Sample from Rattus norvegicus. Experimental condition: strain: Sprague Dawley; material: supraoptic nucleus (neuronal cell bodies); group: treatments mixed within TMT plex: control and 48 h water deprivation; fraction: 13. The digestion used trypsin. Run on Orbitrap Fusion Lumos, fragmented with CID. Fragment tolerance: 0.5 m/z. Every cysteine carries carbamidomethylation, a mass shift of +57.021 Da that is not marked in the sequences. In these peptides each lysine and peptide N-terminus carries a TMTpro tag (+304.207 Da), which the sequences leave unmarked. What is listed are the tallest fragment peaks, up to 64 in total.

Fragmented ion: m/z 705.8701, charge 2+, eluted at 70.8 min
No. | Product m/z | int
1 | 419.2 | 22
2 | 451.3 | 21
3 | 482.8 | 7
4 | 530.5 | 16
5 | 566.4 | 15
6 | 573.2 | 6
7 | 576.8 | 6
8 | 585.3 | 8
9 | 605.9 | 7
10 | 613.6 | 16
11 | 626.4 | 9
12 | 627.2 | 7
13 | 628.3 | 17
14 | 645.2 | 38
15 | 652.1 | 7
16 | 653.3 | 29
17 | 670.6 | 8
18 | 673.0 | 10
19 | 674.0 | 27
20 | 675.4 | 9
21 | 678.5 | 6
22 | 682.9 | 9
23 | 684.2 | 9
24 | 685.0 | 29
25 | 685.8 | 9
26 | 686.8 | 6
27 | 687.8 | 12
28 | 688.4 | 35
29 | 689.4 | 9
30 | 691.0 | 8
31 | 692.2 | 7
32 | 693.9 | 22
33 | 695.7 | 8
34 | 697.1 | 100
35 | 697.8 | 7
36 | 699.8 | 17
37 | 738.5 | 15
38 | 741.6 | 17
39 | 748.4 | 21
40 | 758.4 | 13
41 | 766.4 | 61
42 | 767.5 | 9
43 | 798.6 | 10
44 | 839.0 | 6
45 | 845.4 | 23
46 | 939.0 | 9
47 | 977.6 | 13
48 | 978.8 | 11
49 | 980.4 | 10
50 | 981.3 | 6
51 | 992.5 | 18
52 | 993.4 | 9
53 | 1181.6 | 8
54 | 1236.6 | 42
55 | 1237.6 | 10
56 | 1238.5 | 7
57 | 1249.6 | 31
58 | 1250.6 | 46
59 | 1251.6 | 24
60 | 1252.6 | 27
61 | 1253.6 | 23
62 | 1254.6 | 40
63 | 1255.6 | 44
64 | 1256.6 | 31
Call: NFSLPNSGDR (prob. 0.99)
Precursor error: +2.3 ppm | Matched intensity: 40% | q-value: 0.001 | Protein match: KN motif and ankyrin repeat domains 4 (Kank4, D4A6X3) | Organism: Rattus norvegicus
Fragment assignments: p-H2O^2 (697.1), b(4) (766.4), b(9) (1236.6), y(6) (645.2), b(3) (653.3), y(8) (845.4), b(1) (419.2), b(4)-H2O (748.4), y(9) (992.5), y(6)-NH3 (628.3), a(4) (738.5), b(2) (566.4), y(7) (758.4), b(6) (977.6), b(9) M+1 (1237.6), y(9) M+1 (993.4), b(4) M+1 (767.5), y(6)-H2O (627.2)